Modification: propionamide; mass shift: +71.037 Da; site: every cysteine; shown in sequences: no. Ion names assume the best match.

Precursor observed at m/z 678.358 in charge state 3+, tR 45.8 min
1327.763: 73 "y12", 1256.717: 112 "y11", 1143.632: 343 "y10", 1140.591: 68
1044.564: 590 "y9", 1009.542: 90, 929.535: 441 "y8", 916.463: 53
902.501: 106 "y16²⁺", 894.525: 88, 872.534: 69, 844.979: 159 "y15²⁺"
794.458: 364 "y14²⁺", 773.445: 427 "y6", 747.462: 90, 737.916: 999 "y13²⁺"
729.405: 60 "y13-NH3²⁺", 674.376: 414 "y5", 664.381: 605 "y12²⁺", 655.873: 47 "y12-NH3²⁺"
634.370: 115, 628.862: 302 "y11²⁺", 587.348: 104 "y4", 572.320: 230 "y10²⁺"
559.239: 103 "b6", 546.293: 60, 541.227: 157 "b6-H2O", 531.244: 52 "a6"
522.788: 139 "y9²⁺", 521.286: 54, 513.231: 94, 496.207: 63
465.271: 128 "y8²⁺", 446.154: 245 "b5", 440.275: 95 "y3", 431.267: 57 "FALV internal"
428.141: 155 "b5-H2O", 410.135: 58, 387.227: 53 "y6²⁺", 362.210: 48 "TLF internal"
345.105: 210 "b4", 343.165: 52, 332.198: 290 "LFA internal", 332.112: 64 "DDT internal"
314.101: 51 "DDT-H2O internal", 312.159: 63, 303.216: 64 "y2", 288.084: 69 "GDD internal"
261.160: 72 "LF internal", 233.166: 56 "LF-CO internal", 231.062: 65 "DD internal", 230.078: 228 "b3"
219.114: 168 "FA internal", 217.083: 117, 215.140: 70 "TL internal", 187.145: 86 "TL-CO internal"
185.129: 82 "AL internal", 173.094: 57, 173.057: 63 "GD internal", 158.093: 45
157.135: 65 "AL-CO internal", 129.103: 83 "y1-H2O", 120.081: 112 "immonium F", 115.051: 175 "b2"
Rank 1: GGDDTLFALVDGVVSFHRK
Match confidence: very high, 99%
PTMs: none
Chemical formula: C91H141N25O28
Theoretical neutral mass: 2032.0378 Da
Share of listed intensity explained: 88%
Bond coverage: 15 of 18
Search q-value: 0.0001
Neutral mass: 2032.052 Da
Apparently also in the isolation window: TDMDFLIQFAR (2+), giving b2 217.083, y4 521.286, y5 634.370, y7 894.525, y9 1140.591

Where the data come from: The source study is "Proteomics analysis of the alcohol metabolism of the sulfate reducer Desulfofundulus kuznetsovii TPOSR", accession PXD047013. The biological material was derived from Desulfofundulus sp. TPOSR. Experimental condition: strain: TPOSR (DSM 110707); genome: GCF_011393055.1; material: cells; treatment: lactate (20 mM) as electron donor; time: mid-exponential phase. Peptides were generated by digestion with trypsin. The measurements used Orbitrap Exploris 480 as the mass spectrometer and HCD for fragmentation.